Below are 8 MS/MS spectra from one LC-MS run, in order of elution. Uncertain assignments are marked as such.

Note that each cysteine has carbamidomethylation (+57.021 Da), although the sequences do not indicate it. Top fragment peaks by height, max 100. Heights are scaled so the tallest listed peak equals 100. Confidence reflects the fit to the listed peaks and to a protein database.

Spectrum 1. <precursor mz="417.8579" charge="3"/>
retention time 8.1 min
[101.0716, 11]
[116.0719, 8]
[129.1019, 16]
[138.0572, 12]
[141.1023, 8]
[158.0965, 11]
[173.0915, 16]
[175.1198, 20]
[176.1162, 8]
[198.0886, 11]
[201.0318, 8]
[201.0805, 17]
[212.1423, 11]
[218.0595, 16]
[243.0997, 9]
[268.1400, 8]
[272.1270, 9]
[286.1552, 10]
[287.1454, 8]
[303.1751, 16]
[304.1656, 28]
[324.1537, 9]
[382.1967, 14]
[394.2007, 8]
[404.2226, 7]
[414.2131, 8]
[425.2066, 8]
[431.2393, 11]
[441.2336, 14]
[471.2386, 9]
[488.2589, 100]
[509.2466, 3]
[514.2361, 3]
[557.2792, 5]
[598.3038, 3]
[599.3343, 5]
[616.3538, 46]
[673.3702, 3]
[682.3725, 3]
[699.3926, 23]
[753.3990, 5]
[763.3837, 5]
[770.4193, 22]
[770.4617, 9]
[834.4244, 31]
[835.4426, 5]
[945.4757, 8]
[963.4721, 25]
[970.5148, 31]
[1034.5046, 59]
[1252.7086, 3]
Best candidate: GCAEAM(+15.99)KGQGAR 0.99
Error: +1.8 ppm
Intensity explained: 65%
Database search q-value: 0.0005
Fragment assignments: y5 = 488.2589, y10 = 1034.5046, y6 = 616.3538, y10-CH4SO = 970.5148, y8 = 834.4244, y9 = 963.4721, y7-CH4SO = 699.3926, y8-CH4SO = 770.4193, y1 = 175.1198, b2 = 218.0595, y3 = 303.1751, y7(2+) = 382.1967, Q immonium = 101.0716, y1-NH3 = 158.0965, y4 = 431.2393, y3-NH3 = 286.1552, AEA internal = 272.1270, y5-NH3 = 471.2386, y4-NH3 = 414.2131, y6-NH3 = 599.3343, y7 = 763.3837, y10-NH3(2+) = 509.2466

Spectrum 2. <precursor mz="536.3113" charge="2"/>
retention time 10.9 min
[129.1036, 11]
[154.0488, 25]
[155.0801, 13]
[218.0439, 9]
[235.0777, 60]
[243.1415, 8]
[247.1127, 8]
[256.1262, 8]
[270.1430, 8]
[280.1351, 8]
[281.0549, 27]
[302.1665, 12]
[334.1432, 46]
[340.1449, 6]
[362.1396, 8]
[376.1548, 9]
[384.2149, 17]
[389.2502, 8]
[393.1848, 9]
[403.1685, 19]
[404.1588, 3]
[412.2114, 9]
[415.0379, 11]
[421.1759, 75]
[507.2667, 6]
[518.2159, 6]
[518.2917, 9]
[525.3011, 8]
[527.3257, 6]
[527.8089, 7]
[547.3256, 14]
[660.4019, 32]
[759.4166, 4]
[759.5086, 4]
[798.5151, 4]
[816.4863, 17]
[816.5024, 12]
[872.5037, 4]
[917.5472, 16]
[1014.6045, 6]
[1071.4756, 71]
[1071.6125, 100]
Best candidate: GPTGVIGTNKK 0.99
Error: -0.3 ppm
Intensity explained: 35%
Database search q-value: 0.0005
Fragment assignments: parent = 1071.6125, y6 = 660.4019, y8 = 816.4863, y9 = 917.5472, y5 = 547.3256, b2 = 155.0801, y1-H2O = 129.1036, b5 = 412.2114, b3 = 256.1262, y3 = 389.2502, b6 = 525.3011, parent-NH3(2+) = 527.8089, parent-H2O(2+) = 527.3257, y10 = 1014.6045, y8-H2O = 798.5151

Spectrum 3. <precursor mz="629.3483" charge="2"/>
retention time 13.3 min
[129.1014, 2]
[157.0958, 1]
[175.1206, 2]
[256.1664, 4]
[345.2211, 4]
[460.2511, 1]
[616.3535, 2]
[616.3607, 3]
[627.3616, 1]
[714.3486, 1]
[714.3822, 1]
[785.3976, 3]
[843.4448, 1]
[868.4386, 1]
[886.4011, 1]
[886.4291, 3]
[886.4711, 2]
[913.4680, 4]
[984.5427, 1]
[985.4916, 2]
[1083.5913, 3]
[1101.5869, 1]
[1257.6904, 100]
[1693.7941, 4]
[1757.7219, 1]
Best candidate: GVVVTADRDVAR 0.99
Error: -1.3 ppm
Intensity explained: 89%
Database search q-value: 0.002
Fragment assignments: parent = 1257.6904, b9 = 913.4680, b3 = 256.1664, y3 = 345.2211, y8-NH3 = 886.4291, y7-NH3 = 785.3976, b11 = 1083.5913, y1 = 175.1206, a2 = 129.1014, y5 = 616.3535, y9-NH3 = 985.4916, y10 = 1101.5869, y4 = 460.2511, b2 = 157.0958, y6-NH3 = 714.3486, y9-H2O = 984.5427

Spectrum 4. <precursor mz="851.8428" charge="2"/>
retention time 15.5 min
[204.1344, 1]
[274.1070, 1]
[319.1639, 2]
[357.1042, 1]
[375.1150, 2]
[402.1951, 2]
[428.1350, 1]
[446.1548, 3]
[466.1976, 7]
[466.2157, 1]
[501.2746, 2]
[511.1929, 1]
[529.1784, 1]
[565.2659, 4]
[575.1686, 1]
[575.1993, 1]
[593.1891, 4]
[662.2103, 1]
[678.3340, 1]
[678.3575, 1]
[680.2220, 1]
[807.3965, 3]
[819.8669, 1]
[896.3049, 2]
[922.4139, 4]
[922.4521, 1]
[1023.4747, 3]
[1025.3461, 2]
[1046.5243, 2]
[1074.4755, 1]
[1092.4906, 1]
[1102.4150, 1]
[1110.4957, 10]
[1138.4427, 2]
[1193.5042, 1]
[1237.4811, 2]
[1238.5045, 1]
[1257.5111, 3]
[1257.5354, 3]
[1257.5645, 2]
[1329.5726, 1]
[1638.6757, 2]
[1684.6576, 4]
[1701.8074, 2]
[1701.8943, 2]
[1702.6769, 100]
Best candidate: DGSDAM(+15.99)STDELVM(+15.99)DGK 0.99
Error: +0.1 ppm
Intensity explained: 85%
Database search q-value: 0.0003
Fragment assignments: parent = 1702.6769, y10 = 1110.4957, y4 = 466.1976, b6 = 593.1891, y5 = 565.2659, y8 = 922.4139, y9 = 1023.4747, b5 = 446.1548, y11 = 1257.5354, y7 = 807.3965, b11 = 1138.4427, y4-CH4SO = 402.1951, b12 = 1237.4811, b10 = 1025.3461, b4 = 375.1150, y5-CH4SO = 501.2746, b9 = 896.3049, y3 = 319.1639, b6-H2O = 575.1686, y6 = 678.3575, b4-H2O = 357.1042, y2 = 204.1344, b7-H2O = 662.2103, SDA internal = 274.1070, b12 iso1 = 1238.5045, b5-H2O = 428.1350, b7 = 680.2220, y10-H2O = 1092.4906

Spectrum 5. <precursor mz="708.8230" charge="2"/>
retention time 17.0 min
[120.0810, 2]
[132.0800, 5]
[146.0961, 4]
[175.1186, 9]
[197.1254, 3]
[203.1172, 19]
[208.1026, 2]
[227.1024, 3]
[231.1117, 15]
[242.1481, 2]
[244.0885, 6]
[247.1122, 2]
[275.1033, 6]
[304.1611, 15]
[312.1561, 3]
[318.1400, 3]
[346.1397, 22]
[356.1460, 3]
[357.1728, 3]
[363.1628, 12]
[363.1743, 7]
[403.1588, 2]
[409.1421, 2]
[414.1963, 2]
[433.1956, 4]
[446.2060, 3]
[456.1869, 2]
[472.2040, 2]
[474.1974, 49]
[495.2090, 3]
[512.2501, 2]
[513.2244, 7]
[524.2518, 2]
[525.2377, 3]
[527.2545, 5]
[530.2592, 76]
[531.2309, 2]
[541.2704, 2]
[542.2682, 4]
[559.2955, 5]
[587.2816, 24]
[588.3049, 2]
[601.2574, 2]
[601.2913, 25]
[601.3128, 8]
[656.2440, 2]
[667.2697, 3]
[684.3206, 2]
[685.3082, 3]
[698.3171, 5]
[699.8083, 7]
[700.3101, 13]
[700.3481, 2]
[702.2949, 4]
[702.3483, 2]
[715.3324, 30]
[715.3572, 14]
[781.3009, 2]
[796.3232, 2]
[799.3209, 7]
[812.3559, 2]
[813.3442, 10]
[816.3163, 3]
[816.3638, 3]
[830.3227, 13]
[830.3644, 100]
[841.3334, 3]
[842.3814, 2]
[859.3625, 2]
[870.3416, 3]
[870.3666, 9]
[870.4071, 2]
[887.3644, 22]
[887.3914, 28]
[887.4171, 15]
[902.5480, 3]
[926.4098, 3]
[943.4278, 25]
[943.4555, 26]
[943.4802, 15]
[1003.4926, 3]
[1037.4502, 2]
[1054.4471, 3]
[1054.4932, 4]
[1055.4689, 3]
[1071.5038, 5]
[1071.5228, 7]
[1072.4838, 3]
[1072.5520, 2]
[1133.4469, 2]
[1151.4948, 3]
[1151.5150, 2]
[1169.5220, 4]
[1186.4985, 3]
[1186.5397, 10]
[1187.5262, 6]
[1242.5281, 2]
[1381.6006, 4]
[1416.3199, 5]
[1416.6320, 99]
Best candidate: DQLDDDNAAQRR 0.90
Error: -5.3 ppm
Intensity explained: 20%
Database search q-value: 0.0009
Fragment assignments: parent = 1416.6320, y10(2+) = 587.2816, b8 = 887.3644, parent-NH3(2+) = 700.3101, y1 = 175.1186, parent-H2O(2+) = 699.8083, b2 = 244.0885, b7 = 816.3163, b3 = 357.1728, b4 = 472.2040, b11 = 1242.5281

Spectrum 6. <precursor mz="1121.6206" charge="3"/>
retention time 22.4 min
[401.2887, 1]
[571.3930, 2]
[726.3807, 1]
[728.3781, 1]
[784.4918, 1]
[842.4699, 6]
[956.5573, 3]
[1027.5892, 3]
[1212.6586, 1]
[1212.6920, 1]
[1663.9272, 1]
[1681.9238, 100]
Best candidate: VSSNEVSLDVPIRDLGLKSIDVLAIPGDLGDR 0.45; alternatively ITYRTAVADAIEQRLYTPVVGAVAAMAELLR picked at isotope +1 0.20
Fragment assignments (first sequence): b16 = 1681.9238, y8 = 842.4699, b16-H2O = 1663.9272

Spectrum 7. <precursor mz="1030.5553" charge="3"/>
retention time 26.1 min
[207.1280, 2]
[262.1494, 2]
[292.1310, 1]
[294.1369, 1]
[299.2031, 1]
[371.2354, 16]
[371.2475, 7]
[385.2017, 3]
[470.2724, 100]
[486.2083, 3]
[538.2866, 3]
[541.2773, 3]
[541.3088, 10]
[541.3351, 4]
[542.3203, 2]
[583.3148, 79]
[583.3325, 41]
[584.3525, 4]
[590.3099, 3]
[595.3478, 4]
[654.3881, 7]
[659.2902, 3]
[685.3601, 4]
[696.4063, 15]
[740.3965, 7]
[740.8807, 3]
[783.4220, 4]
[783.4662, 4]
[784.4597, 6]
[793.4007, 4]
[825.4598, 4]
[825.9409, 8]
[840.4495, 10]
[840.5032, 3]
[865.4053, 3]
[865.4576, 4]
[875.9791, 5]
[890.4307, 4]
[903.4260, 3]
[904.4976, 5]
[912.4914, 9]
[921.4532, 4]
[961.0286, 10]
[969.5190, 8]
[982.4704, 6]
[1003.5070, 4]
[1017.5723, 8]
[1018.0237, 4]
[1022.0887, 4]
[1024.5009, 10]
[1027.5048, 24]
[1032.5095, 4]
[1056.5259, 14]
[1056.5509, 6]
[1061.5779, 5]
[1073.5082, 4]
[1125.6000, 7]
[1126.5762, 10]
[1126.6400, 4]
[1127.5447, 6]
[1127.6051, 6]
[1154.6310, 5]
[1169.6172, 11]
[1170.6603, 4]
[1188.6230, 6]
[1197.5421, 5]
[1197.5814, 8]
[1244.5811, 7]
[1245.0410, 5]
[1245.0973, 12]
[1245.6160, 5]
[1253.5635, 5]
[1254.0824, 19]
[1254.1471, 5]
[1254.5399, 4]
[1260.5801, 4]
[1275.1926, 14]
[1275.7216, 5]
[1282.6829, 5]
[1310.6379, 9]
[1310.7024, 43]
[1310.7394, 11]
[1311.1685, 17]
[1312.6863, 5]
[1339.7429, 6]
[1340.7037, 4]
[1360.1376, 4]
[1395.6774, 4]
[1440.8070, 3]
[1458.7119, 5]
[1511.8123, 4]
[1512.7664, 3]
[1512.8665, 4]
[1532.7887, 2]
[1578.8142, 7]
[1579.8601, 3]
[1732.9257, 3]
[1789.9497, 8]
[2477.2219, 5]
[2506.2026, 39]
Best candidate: TTHHLFQPLLYQVATGIISEGEIAPPTR 0.99
Error: +3.1 ppm
Intensity explained: 39%
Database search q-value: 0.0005
Fragment assignments: y4 = 470.2724, b24(2+) = 1310.7024, GIIS internal = 371.2354, y10 = 1056.5259, b23(2+) = 1275.1926, y11 = 1169.6172, y8 = 840.4495, b17(2+) = 961.0286, y5 = 541.3088, y9 = 969.5190, b16-H2O = 1789.9497, b18(2+) = 1017.5723, y6 = 654.3881, b13 = 1578.8142, b12(2+) = 740.3965, b20(2+) = 1125.6000, y13 = 1339.7429, b10 = 1188.6230, y12 = 1282.6829, b15(2+) = 875.9791, b16(2+) = 904.4976, b14(2+) = 825.4598, y7 = 783.4220, b7 = 865.4576, b10-H2O = 1170.6603, y15 = 1511.8123, y14 = 1440.8070, b15-H2O = 1732.9257, b5 = 590.3099, b9(2+) = 538.2866, y5 iso1 = 542.3203, y5-H2O(2+) = 262.1494

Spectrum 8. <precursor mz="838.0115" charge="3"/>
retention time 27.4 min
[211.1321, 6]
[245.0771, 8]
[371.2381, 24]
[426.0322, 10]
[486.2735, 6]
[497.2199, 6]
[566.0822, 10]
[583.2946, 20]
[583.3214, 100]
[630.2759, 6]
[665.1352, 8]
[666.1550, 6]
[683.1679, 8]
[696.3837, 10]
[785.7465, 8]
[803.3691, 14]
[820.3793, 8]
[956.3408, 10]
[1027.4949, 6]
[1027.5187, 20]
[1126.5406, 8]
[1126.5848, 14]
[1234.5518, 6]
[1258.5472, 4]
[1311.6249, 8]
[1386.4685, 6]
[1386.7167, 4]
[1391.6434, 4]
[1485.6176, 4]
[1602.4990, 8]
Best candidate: unidentified

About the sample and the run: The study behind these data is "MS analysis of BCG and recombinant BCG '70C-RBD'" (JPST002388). Sample details: organism: Mycobacterium bovis BCG; medium: Sauton medium; extract: SDS-PAGE gel band, in-gel trypsin digest. The proteins underwent trypsin digestion. Mass spectrometer used: TripleTOF 5600.